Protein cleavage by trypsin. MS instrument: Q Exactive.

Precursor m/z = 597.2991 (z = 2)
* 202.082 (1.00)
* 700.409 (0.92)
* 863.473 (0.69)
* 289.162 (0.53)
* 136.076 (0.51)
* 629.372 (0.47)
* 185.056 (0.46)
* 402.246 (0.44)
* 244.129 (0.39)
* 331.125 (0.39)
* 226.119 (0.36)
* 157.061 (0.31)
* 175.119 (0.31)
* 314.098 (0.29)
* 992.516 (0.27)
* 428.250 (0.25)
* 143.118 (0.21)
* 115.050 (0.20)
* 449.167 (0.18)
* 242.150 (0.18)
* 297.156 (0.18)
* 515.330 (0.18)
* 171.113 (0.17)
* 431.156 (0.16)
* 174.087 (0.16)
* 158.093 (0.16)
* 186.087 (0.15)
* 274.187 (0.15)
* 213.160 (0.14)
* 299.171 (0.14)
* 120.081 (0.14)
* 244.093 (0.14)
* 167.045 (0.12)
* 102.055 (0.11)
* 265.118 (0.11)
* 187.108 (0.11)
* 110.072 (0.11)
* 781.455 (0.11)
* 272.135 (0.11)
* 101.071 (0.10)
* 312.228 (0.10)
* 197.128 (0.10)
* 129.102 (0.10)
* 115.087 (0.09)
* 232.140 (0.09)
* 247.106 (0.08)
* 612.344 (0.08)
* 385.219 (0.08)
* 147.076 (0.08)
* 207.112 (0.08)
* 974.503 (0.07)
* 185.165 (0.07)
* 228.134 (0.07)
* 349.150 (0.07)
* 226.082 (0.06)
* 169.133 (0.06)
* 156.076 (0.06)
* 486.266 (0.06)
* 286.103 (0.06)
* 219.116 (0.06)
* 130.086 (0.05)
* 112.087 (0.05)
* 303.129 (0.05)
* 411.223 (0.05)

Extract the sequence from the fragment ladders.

The 2+ precursor ion, m/z 597.2991, has neutral mass 1192.584 Da.

Starting from water plus a proton (19.018), the y series reads from the C-terminus:
y1 175.119: +156.101 = R
y2 232.140: +57.021 = G
y3 289.162: +57.022 = G
y4 402.246: +113.084 = L/I
y5 515.330: +113.084 = L/I
y6 629.372: +114.042 = N
y7 700.409: +71.037 = A
y8 863.473: +163.064 = Y
y9 992.516: +129.043 = E
The last y ion falls 201.07 short of MH+, which corresponds to a gap (could be N + S, in either order)

From the N-terminus, the b series, with one proton (1.007) as its origin:
b2 202.082: +201.075 = a gap (could be N + S, in either order)
b3 331.125: +129.043 = E

Together the steps give [201.075 Da]EYANLLGGR, with each open stretch written as its mass. Read L as L or I.

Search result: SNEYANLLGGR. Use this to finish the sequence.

SN weighs 201.075, for the gap of 201.075.
Calculated mass 1192.584 Da; observed 1192.584 Da.

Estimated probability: 99%
Fragment assignments:
b2+ 202.082
y7+ 700.409
y8+ 863.473
y3+ 289.162
Y immonium 136.076
y6+ 629.372
b2-NH3+ 185.056
y4+ 402.246
b3+ 331.125
y1+ 175.119
b3-NH3+ 314.098
y9+ 992.516
internal LG-CO 143.118
internal GG 115.050
y5+ 515.330
internal LG 171.113
a2+ 174.087
y1-NH3+ 158.093
internal AN 186.087
internal ANL 299.171
internal NE 244.093
E immonium 102.055
y3-NH3+ 272.135
y2+ 232.140
y6-NH3+ 612.344
y4-NH3+ 385.219
y9-H2O+ 974.503
internal NL 228.134
internal YAN 349.150
internal NE-H2O 226.082
R-NH3 immonium 112.087
a3+ 303.129